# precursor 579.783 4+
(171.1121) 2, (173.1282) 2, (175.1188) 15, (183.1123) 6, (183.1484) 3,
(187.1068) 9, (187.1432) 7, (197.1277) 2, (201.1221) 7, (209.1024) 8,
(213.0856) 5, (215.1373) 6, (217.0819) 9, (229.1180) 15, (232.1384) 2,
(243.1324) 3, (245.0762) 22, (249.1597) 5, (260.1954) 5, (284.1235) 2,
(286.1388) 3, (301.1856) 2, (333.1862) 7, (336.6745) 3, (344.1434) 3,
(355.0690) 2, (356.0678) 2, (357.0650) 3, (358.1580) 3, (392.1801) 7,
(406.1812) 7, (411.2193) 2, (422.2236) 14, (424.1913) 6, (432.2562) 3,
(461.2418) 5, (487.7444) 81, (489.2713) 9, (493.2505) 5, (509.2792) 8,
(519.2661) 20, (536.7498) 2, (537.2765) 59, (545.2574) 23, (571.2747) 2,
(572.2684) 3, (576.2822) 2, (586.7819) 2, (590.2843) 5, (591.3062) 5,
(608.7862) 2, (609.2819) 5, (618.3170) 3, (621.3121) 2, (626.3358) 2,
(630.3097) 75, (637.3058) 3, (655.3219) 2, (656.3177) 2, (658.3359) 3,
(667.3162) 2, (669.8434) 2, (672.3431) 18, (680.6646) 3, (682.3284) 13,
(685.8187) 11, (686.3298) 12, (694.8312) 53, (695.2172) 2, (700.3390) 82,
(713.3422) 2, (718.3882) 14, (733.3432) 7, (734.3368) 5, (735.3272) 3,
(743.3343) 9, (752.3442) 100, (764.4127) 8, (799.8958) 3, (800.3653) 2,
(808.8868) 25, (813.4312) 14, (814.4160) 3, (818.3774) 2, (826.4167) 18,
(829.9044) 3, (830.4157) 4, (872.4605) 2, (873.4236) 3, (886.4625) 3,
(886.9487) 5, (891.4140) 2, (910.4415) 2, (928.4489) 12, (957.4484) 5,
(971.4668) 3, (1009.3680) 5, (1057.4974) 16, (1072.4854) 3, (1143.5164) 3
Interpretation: AHGGTLYLDEVADMPRETQGR
Reliability: 0.98
Modified residues: none | Formula: C97H154N30O34S | Calculated monoisotopic mass: 2315.0964 Da | Intensity explained: 78% | Bond coverage: 14 of 20 | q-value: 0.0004 | Protein's organism: Caulobacter vibrioides | Stretches of unproven order: A1-H2, G3-T5, V11-A12, P15-R16, T18-Q19
Fragment ions: {"y1 +R": 175.1188, "y2 +G": 232.1384, "y4 +TQ": 461.2418, "y5 +E": 590.2843, "y7²⁺ +PR": 422.2236, "y8²⁺ +M": 487.7444, "y9²⁺ +D": 545.2574, "y11²⁺ +VA": 630.3097, "y12²⁺ +E": 694.8312, "y13²⁺ +D": 752.3442, "y14²⁺ +L": 808.8868, "b2 +AH": 209.1024, "b5 +GGT": 424.1913, "b6 +L": 537.2765, "b7 +Y": 700.3390, "b9 +LD": 928.4489, "b10 +E": 1057.4974, "b16³⁺": 576.2822, "y7-NH3": 826.4167, "y8-NH3": 957.4484, "y9-NH3": 1072.4854, "y9-NH3²⁺": 536.7498, "y10-NH3": 1143.5164, "y12-H2O²⁺": 685.8187, "y13-H2O²⁺": 743.3343, "y14-NH3²⁺": 800.3653, "b5-H2O": 406.1812, "b6-H2O": 519.2661, "b7-H2O": 682.3284, "b9-H2O": 910.4415, "a6": 509.2792, "a7": 672.3431, "internal VA": 171.1121, "internal TL-CO": 187.1432, "internal TL-H2O": 197.1277, "internal LD-CO": 201.1221, "internal TL": 215.1373, "internal DE-CO": 217.0819, "internal LD": 229.1180, "internal DE": 245.0762, "internal VAD": 286.1388, "internal DEV": 344.1434, "internal LDE": 358.1580, "internal YLD": 392.1801}

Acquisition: The sample was taken from Caulobacter vibrioides NA1000. Recorded for this sample: strain: NA1000; material: cells; genotype: wild type; time: exponential phase; medium: PYE; extract: SCX fraction, IMAC phosphopeptide enrichment. Enzyme: trypsin. Which instrument and fragmentation? Q Exactive and HCD.